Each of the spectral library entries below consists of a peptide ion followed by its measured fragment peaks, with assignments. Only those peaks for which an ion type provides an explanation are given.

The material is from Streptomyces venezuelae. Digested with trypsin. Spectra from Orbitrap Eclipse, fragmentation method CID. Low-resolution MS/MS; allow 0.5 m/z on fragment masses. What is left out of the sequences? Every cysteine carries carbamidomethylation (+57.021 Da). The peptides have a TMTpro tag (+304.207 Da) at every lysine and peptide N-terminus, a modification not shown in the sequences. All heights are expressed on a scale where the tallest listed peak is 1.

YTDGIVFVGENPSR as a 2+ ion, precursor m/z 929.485
[359.24,0.023] y3;
[440.39,0.068] a1;
[456.24,0.051] y4-17;
[468.37,0.159] b1;
[473.26,0.143] y4;
[474.14,0.012] y4 isotope;
[569.43,0.035] b2;
[602.40,0.011] y5;
[659.38,0.213] y6;
[684.43,0.624] b3;
[685.28,0.050] b3 isotope;
[758.44,0.076] y7;
[826.54,0.050] a5;
[854.54,0.201] b5;
[905.54,0.217] y8;
[906.37,0.020] y8 isotope;
[920.62,0.219] precursor-18^2;
[953.62,0.222] b6;
[1004.60,0.132] y9;
[1100.72,0.132] b7;
[1117.73,0.036] y10;
[1174.73,1.000] y11;
[1175.68,0.075] y11 isotope;
[1199.77,0.253] b8;
[1256.77,0.020] b9;
[1289.76,0.113] y12;
[1385.85,0.185] b10;
[1390.80,0.365] y13;
[1391.82,0.030] y13 isotope;
[1481.86,0.013] b11-18;
[1499.86,0.116] b11;
[1500.74,0.011] b11 isotope;
[1683.89,0.052] b13
Confidence in the match: 0.99

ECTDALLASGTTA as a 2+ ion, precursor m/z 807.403
[418.22,0.250] y5-18;
[436.25,0.272] y5;
[489.28,0.098] y6-18;
[507.30,0.239] y6;
[620.49,0.176] y7;
[798.46,0.707] precursor-18^2;
[881.48,0.076] b5;
[994.55,0.243] b6;
[1107.68,0.603] b7;
[1178.75,1.000] b8;
[1265.78,0.301] b9;
[1322.75,0.090] b10
Confidence in the match: 0.99

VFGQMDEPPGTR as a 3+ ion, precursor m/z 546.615
[264.18,0.424] y5^2;
[328.74,0.030] y6^2;
[333.17,0.095] y3;
[368.78,0.211] b4^2;
[386.28,0.067] y7^2;
[404.36,0.329] b1;
[405.26,0.017] b1 isotope;
[430.31,0.177] y4;
[431.27,0.014] y4 isotope;
[434.35,0.454] b5^2;
[451.79,0.337] y8^2;
[491.82,0.379] b6^2;
[509.33,0.034] y5-18;
[515.79,0.022] y9^2;
[527.34,1.000] y5;
[528.30,0.127] y5 isotope;
[551.38,0.141] b2;
[552.36,0.015] b2 isotope;
[556.28,0.199] b7^2;
[608.51,0.063] b3;
[617.89,0.025] y11^2;
[656.46,0.243] y6;
[657.34,0.037] y6 isotope;
[732.42,0.037] b11^2;
[736.55,0.835] b4;
[737.53,0.074] b4 isotope;
[753.41,0.101] y7-18;
[754.49,0.022] y7-18 isotope;
[771.47,0.569] y7;
[772.43,0.068] y7 isotope;
[867.58,0.236] b5;
[868.58,0.030] b5 isotope;
[902.47,0.115] y8;
[903.46,0.018] y8 isotope;
[982.61,0.054] b6;
[1111.62,0.234] b7;
[1112.48,0.034] b7 isotope
Confidence in the match: 0.99

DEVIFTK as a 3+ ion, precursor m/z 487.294
[276.74,0.084] y2^2;
[350.28,0.497] y3^2;
[381.27,0.274] b4^2;
[397.89,0.199] y4-18^2;
[406.86,0.059] y4^2;
[451.38,0.376] y1;
[452.41,0.024] y1 isotope;
[454.76,0.541] b5^2;
[481.35,1.000] precursor-18^3;
[505.34,0.514] b6^2;
[549.35,0.030] b2;
[552.44,0.356] y2;
[553.40,0.027] y2 isotope;
[648.42,0.374] b3;
[649.37,0.035] b3 isotope;
[681.50,0.189] y3-18;
[699.54,0.145] y3;
[700.49,0.012] y3 isotope;
[761.48,0.553] b4;
[762.41,0.077] b4 isotope;
[908.59,0.046] b5
Confidence in the match: 0.99

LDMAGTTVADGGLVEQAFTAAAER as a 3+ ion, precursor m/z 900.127
[375.20,0.173] y3;
[446.27,0.258] y4;
[517.23,0.319] y5;
[618.40,0.247] y6;
[697.52,0.557] b12^2;
[710.70,0.100] y14^2;
[754.01,0.882] b13^2;
[765.50,0.440] y7;
[766.35,0.098] y7 isotope;
[794.51,0.309] b14-18^2 or y16-18^2;
[803.67,0.663] b14^2 or y16^2;
[836.53,0.250] y8;
[875.50,0.260] b6-18;
[964.61,0.153] y9;
[967.48,0.504] b17^2;
[1041.32,0.672] b18^2;
[1091.90,0.559] b19^2;
[1093.62,0.570] y10 or b8;
[1162.91,1.000] b21^2;
[1192.67,0.185] y11;
[1193.75,0.151] y11 isotope;
[1198.36,0.276] b22^2;
[1262.76,0.168] b23^2;
[1605.90,0.139] y16 or b14
Confidence in the match: 0.99